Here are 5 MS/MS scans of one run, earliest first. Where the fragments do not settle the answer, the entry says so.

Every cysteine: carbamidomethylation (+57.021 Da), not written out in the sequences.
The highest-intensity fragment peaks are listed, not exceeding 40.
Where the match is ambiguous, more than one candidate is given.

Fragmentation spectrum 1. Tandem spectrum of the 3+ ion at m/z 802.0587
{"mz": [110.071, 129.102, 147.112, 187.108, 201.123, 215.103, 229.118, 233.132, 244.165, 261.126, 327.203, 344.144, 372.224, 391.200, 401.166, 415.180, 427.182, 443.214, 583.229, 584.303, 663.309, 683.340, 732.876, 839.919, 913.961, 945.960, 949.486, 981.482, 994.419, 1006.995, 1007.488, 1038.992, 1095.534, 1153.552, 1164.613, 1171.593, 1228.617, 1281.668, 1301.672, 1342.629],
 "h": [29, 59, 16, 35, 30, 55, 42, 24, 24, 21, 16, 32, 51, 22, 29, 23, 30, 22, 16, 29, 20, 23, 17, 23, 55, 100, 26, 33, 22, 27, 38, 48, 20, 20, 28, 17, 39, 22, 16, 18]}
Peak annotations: {"y1": 147.112, "y2": 244.165, "y3": 391.200, "y9": 1171.593, "y10": 1228.617, "y11++": 683.340, "y12++": 732.876, "y14++": 839.919, "y16++": 945.960, "y17++": 981.482, "y18++": 1038.992, "y19++": 1095.534, "b2": 215.103, "b4": 443.214, "b18++": 1007.488, "y1-H2O": 129.102, "y3-CH4SO": 327.203, "y10-CH4SO": 1164.613, "y11-CH4SO": 1301.672, "y16-CH4SO++": 913.961, "y17-CH4SO++": 949.486, "y18-CH4SO++": 1006.995, "a2": 187.108, "internal DI-CO": 201.123, "internal DI": 229.118, "internal DID": 344.144, "internal DIDA": 415.180, "internal PDVD": 427.182, "internal PDVDVH": 663.309, "Imm-H": 110.071}
Plausible peptides:
* VDIDAPDVDVHGPDW(+3.99)HLKM(+15.99)PK	80%

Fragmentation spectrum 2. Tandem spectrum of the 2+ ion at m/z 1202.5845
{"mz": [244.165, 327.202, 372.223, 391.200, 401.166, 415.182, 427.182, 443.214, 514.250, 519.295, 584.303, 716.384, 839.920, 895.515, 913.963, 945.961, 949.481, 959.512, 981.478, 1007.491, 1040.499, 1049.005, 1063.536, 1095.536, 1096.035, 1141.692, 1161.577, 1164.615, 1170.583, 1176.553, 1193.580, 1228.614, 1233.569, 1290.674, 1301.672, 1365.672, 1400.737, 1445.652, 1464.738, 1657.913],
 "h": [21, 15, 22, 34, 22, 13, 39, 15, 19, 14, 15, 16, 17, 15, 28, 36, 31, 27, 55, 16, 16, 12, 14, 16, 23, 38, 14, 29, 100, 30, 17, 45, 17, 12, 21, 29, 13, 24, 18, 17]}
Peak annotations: {"y2": 244.165, "y3": 391.200, "y4": 519.295, "y7": 959.512, "y10": 1228.614, "y11": 1365.672, "y12": 1464.738, "y14++": 839.920, "y16++": 945.961, "y17++": 981.478, "y19++": 1095.536, "b4": 443.214, "b5": 514.250, "b11": 1176.553, "b12": 1233.569, "b14": 1445.652, "b18++": 1007.491, "y3-CH4SO": 327.202, "y7-CH4SO": 895.515, "y10-CH4SO": 1164.615, "y11-CH4SO": 1301.672, "y12-CH4SO": 1400.737, "y16-CH4SO++": 913.963, "y17-CH4SO++": 949.481, "y19-CH4SO++": 1063.536, "precursor-CH4SO++": 1170.583, "precursor-H2O++": 1193.580, "internal DIDA": 415.182, "internal PDVD": 427.182, "y19++ iso1": 1096.035}
Plausible peptides:
* VDIDAPDVDVHGPDW(+3.99)HLKM(+15.99)PK	85%
Mods: oxidation to kynurenine on W15 and oxidation on M19; Error: +0.6 ppm; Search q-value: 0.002; Protein's organism: Homo sapiens

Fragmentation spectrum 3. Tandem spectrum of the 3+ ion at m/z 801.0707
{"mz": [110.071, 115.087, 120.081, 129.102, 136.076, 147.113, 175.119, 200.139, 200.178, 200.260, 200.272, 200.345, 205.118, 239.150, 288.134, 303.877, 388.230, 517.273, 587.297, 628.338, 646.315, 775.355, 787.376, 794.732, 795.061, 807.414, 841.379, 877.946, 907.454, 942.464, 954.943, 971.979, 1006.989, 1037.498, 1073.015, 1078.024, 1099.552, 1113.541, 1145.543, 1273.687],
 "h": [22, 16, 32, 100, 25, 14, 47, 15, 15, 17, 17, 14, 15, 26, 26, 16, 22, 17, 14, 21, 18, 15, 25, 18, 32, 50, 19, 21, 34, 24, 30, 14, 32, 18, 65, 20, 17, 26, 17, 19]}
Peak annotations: {"y1": 175.119, "y4": 388.230, "y5": 517.273, "y6": 646.315, "y7": 775.355, "y10": 1145.543, "y15++": 807.414, "y17++": 907.454, "y18++": 971.979, "y19++": 1037.498, "y20++": 1073.015, "b5": 587.297, "b7": 787.376, "b11": 1099.552, "b12++": 628.338, "b16++": 877.946, "b17++": 942.464, "b18++": 1006.989, "b20++": 1078.024, "b21++": 1113.541, "b2-NH3": 239.150, "b2-NH3++": 120.081, "b8-NH3": 841.379, "precursor-H2O+++": 794.732, "precursor-NH3+++": 795.061}
Plausible peptides:
* VRAMEAEAAGLREQLEEEAAAR via the M+1 peak	99%
Mods: none; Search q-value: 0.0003; Protein's organism: Homo sapiens

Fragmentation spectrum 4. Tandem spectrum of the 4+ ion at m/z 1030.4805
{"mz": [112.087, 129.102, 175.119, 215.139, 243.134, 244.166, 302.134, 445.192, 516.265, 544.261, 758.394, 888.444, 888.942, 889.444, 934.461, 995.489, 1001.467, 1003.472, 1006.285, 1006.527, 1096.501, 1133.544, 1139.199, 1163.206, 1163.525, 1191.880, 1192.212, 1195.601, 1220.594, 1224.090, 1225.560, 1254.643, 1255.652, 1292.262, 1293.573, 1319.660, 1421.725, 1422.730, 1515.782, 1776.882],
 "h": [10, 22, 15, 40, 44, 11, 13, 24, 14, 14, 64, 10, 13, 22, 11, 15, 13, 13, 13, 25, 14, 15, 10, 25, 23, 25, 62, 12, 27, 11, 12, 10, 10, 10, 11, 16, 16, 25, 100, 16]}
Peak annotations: {"y1": 175.119, "y10": 1220.594, "y11": 1319.660, "y13": 1515.782, "y13++": 758.394, "y17++": 995.489, "y21++": 1224.090, "y27+++": 1096.501, "y28+++": 1139.199, "y30+++": 1191.880, "y33+++": 1292.262, "b2": 243.134, "b4": 445.192, "b5": 544.261, "a2": 215.139, "a5": 516.265, "internal SDV": 302.134, "Imm-R-NH3": 112.087, "y30+++ iso1": 1192.212}
Plausible peptides:
* LESDVSAQMEYCRTPCTVSCNIPVVSGKECEEIIR via the M+2 peak	90%
Mods: only the fixed ones; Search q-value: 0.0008; Protein's organism: Homo sapiens

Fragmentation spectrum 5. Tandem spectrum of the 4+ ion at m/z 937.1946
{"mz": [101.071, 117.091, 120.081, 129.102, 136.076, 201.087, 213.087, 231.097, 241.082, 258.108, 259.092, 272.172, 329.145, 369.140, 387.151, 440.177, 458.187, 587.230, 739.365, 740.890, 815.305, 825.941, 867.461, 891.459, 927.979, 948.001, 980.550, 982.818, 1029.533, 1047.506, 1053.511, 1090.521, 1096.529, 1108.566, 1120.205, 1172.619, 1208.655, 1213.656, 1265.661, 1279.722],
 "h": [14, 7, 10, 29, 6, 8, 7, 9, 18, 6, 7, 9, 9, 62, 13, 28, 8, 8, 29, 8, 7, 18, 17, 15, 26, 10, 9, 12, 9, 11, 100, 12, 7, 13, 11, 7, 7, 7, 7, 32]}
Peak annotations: {"y2": 272.172, "y6": 739.365, "y7": 867.461, "y8": 980.550, "y10": 1208.655, "y13++": 740.890, "y15++": 825.941, "y16++": 891.459, "y17++": 948.001, "y18++": 1029.533, "y20++": 1108.566, "y21++": 1172.619, "y27+++": 982.818, "y29+++": 1053.511, "y30+++": 1096.529, "y31+++": 1120.205, "b2": 259.092, "b3": 387.151, "b4": 458.187, "b5": 587.230, "b2-H2O": 241.082, "b3-H2O": 369.140, "b4-H2O": 440.177, "a2": 231.097, "internal AE": 201.087, "internal PD": 213.087, "internal EQ": 258.108, "internal EQA": 329.145, "Imm-Q": 101.071, "Imm-Y": 136.076}
Plausible peptides:
* EEQAEPDGTEEADKSAYLMGLNSADLLKGLCHPR via the M+1 peak	99%
Mods: only the fixed ones; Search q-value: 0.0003; Protein's organism: Homo sapiens

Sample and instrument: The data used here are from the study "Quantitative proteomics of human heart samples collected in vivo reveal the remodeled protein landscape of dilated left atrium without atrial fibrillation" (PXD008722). The sample was sourced from Homo sapiens. Conditions of this sample: material: right atrium biopsy; clinical group: mitral valve regurgitation; fraction: 1. Digestion of the proteins employed trypsin. The fragmentation method was HCD, and the measurements were made on Q Exactive.